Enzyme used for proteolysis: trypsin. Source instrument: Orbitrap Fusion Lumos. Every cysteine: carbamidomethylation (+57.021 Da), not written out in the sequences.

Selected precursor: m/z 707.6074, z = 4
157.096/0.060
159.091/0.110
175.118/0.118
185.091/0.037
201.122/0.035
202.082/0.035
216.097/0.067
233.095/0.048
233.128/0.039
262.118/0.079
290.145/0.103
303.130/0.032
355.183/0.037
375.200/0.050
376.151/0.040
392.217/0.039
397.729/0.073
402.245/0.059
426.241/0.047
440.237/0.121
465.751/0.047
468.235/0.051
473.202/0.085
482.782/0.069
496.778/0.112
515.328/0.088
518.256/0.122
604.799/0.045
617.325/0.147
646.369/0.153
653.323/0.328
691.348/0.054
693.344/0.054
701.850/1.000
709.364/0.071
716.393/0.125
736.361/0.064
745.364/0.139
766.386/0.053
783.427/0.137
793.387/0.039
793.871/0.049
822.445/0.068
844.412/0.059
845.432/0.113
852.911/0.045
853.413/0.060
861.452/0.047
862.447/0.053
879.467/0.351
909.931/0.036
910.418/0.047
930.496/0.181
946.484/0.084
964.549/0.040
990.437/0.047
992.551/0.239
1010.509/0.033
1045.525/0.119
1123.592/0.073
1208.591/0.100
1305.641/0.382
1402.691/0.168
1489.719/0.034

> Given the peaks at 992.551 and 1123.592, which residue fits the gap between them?
For a gap of 131.041, the match is methionine (M), with residue mass 131.040.

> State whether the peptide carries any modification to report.
No, none.

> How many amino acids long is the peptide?
Its length is 24 residues.

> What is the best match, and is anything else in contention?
{"KLHENTIGVMTNSPPYDFHMLNLR": "high"}

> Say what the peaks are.
175.118 = y1; 402.245 = y3; 515.328 = y4; 646.369 = y5; 783.427 = y6; 392.217 = y6^2+; 930.496 = y7; 465.751 = y7^2+; 1045.525 = y8; 1208.591 = y9; 604.799 = y9^2+; 1305.641 = y10; 653.323 = y10^2+; 1402.691 = y11; 701.850 = y11^2+; 468.235 = y11^3+; 1489.719 = y12; 745.364 = y12^2+; 852.911 = y14^2+; 992.551 = b9; 496.778 = b9^2+; 1123.592 = b10; 375.200 = b10^3+; 736.361 = y12-H2O^2+; 793.387 = y13-H2O^2+; 793.871 = y13-NH3^2+; 964.549 = a9; 157.096 = internal-GV; 185.091 = internal-SP; 202.082 = internal-NS; 216.097 = internal-NT; 233.095 = internal-MT; 303.130 = internal-TNS; 376.151 = internal-PYD; 473.202 = internal-PPYD; 853.413 = y14^2+ iso1

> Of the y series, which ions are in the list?
y1, y3, y4, y5, y6, y7, y8, y9, y10, y11, y12 and y14.